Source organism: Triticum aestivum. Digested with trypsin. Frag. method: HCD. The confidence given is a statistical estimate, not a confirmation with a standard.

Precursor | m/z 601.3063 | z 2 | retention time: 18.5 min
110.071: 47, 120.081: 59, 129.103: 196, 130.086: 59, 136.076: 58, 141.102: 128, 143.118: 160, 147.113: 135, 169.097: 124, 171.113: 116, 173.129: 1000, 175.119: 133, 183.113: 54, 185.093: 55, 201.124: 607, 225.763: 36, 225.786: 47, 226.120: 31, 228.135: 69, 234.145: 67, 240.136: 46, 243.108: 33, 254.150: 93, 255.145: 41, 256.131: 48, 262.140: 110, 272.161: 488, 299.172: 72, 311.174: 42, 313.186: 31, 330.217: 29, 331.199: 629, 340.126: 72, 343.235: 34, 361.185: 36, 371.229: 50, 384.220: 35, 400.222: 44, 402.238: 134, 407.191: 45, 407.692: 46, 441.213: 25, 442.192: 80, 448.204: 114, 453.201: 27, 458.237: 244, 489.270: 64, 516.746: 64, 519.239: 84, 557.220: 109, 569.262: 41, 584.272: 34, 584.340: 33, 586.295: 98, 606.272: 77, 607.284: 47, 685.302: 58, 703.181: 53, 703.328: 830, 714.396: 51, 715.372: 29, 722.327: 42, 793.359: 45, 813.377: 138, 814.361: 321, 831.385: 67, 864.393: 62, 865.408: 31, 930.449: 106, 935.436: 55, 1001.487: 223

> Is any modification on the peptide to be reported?
Modifications to report: none.

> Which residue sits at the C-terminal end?
That is lysine (K).

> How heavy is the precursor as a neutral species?
The neutral mass is 1200.598 Da, from (m/z − 1.00728) × 2.

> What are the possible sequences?
TVAVQPSAGEDK
Confidence in the match: 99%

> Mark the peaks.
a(2) (173.129); y(7) (703.328); b(2) (201.124); b(3) (272.161); y(8)-NH3 (814.361); y(10) (1001.487); y(1)-H2O (129.103); internal-VA-CO (143.118); y(8)-H2O (813.377); y(1) (147.113); internal-VA (171.113); y(4) (448.204); y(2) (262.140); internal-PSAGED (557.220); y(9) (930.449); b(3)-H2O (254.150); y(5) (519.239); internal-PSAGE (442.192); y(6) (606.272); internal-AVQ (299.172); internal-VQ (228.135); y(8) (831.385); y(1)-NH3 (130.086); internal-PS (185.093); b(2)-H2O (183.113); b(4) (371.229); internal-PSA (256.131); y(8)-H2O 2+ isotope (407.692); y(8)-H2O 2+ (407.191); a(4) (343.235); internal-QP (226.120)

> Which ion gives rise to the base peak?
Peak at m/z 173.129, assigned a(2): the first 2 residues (TV), charge 1+, minus CO.

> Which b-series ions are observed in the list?
b2, b3 and b4.